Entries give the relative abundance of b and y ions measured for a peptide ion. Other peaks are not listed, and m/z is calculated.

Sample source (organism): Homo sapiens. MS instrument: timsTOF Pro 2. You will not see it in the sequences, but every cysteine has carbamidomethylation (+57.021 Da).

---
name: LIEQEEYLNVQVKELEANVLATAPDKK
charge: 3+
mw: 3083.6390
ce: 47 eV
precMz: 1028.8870
m_z: [227.175, 659.372, 730.409, 843.493, 858.446, 863.491, 927.520, 1018.509, 1034.076, 1056.605, 1172.150, 1236.671, 1301.192, 1365.221]
h: [3293, 5610, 6953, 5732, 10000, 8901, 7925, 6709, 7441, 2561, 9634, 6953, 9390, 2561]
assignment: ["b2", "y6", "y7", "y8", "b14 2+", "y16 2+", "y17 2+", "b8", "y19 2+", "y10", "y21 2+", "y22 2+", "y23 2+", "y24 2+"]

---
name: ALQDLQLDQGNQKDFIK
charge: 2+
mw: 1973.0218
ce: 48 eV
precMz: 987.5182
m_z: [260.197, 313.187, 407.265, 428.214, 522.292, 541.298, 669.357, 782.441, 892.489, 897.468, 949.510, 1025.526, 1077.569, 1192.596, 1305.680, 1324.649, 1433.738, 1567.771]
h: [7529, 7642, 5508, 10000, 7529, 4607, 7642, 7080, 8989, 1011, 5171, 8203, 6743, 4607, 6069, 5059, 5845, 3933]
assignment: ["y2", "b3", "y3", "b4", "y4", "b5", "b6", "b7", "y7", "b8", "y8", "b9", "y9", "y10", "y11", "b12", "y12", "b14"]

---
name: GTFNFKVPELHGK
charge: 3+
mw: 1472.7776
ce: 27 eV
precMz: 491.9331
m_z: [340.690, 341.193, 454.272, 454.277, 527.806, 567.256, 567.303, 583.320, 584.827, 658.362, 664.343, 680.373, 695.351, 779.441, 794.420, 907.536, 1020.515, 1133.599]
h: [7979, 3367, 3162, 6270, 9741, 4714, 5752, 2280, 7305, 3730, 4663, 10000, 5078, 3833, 3938, 2900, 2435, 4404]
assignment: ["y6 2+", "y3", "y8 2+", "y4", "y9 2+", "b5", "b10 2+", "y5", "y10 2+", "y11 2+", "b12 2+", "y6", "b6", "y7", "b7", "y8", "b9", "b10"]

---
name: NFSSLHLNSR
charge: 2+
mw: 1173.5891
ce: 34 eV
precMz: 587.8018
m_z: [262.119, 262.151, 349.151, 376.194, 489.278, 549.267, 626.337, 686.326, 739.421, 826.453, 913.453, 913.485, 1060.553]
h: [5273, 4729, 5503, 2480, 8296, 5503, 10000, 698, 8218, 4341, 3022, 8760, 2637]
assignment: ["b2", "y2", "b3", "y3", "y4", "b5", "y5", "b6", "y6", "y7", "b8", "y8", "y9"]

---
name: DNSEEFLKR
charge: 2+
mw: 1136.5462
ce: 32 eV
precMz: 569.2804
m_z: [317.109, 416.298, 446.152, 563.366, 692.409, 722.263, 821.452, 835.347, 908.484, 1022.527]
h: [6128, 5806, 2581, 10000, 4839, 2742, 4839, 3628, 5889, 6289]
assignment: ["b3", "y3", "b4", "y4", "y5", "b6", "y6", "b7", "y7", "y8"]

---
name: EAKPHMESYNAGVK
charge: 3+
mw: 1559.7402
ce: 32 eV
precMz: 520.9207
m_z: [303.203, 374.240, 488.283, 563.294, 568.264, 594.261, 616.790, 651.346, 658.290, 680.838, 716.356, 738.378, 867.421, 998.461, 1073.472, 1135.520]
h: [5103, 4897, 3743, 10000, 7549, 5103, 4421, 3198, 6938, 2517, 4558, 2654, 6802, 5713, 1632, 7144]
assignment: ["y3", "y4", "y5", "b5", "y10 2+", "b10 2+", "y11 2+", "y6", "b12 2+", "y12 2+", "y13 2+", "y7", "y8", "y9", "b9", "y10"]